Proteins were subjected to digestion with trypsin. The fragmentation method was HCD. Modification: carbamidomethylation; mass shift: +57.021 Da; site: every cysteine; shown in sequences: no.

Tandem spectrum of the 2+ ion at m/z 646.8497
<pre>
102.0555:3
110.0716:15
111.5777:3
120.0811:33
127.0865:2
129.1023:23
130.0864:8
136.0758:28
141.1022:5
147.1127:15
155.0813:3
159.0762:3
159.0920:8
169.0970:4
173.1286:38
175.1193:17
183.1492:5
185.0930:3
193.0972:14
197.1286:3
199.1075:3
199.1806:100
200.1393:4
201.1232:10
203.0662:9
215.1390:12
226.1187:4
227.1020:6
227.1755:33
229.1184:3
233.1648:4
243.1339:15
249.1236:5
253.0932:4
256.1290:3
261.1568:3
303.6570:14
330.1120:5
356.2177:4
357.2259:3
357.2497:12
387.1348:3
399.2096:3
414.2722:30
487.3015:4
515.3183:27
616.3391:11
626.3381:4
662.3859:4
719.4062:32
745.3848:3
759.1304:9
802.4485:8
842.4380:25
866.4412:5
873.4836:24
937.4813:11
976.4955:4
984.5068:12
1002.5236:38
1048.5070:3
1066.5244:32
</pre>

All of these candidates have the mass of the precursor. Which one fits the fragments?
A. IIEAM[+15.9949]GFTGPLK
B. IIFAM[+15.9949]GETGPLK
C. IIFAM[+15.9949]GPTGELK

Option A. The number of matched b and y ions is 11 for A, 6 for B and 3 for C.

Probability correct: 99%
Annotation: 147.1127: y1, 357.2497: y3, 414.2722: y4, 515.3183: y5, 662.3859: y6, 719.4062: y7, 866.4412: y8, 937.4813: y9, 1066.5244: y10, 227.1755: b2, 356.2177: b3, 129.1023: y1-H2O, 130.0864: y1-NH3, 802.4485: y8-CH4SO, 873.4836: y9-CH4SO, 1002.5236: y10-CH4SO, 1048.5070: y10-H2O, 199.1806: a2, 127.0865: internal-GP-CO, 155.0813: internal-GP, 159.0762: internal-TG, 215.1390: internal-IE-CO, 243.1339: internal-IE, 249.1236: internal-FT, 256.1290: internal-TGP, 102.0555: imm(E), 120.0811: imm(F)
Probable second peptide in the scan: NPSTSLGPTLEPEEVVNR [z=3] - 175.1193: y1, 487.3015: y4, 616.3391: y5, 745.3848: y6, 842.4380: y7